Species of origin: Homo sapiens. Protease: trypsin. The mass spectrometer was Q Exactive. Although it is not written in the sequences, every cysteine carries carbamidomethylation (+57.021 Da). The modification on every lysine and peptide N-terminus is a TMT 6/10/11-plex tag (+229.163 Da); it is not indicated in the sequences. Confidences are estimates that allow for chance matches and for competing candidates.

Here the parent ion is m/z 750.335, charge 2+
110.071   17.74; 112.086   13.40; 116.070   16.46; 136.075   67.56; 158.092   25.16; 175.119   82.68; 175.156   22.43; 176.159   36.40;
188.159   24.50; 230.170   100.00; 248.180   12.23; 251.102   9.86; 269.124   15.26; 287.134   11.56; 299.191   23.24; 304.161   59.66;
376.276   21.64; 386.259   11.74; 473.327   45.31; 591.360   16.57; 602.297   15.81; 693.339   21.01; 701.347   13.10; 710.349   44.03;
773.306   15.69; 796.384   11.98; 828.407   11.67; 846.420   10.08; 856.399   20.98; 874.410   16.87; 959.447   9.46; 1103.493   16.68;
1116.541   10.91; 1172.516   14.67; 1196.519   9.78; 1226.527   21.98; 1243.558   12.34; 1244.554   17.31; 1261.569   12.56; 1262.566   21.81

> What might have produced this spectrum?
S(+79.97)GSYSYLEER, probability 0.98

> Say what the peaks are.
112.086 imm R-NH3, 136.075 imm Y, 158.092 y1-NH3, 175.119 y1, 230.170 intact tag, 287.134 y2-NH3, 304.161 y2, 693.339 b5-H3PO4, 701.347 prec-H3PO4 2+, 773.306 b5-H2O, 796.384 y6, 856.399 b6-H3PO4, 959.447 y7, 1103.493 y9

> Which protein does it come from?
Protein phosphatase 1 regulatory subunit 12A (PPP1R12A, O14974), residues 908 to 917.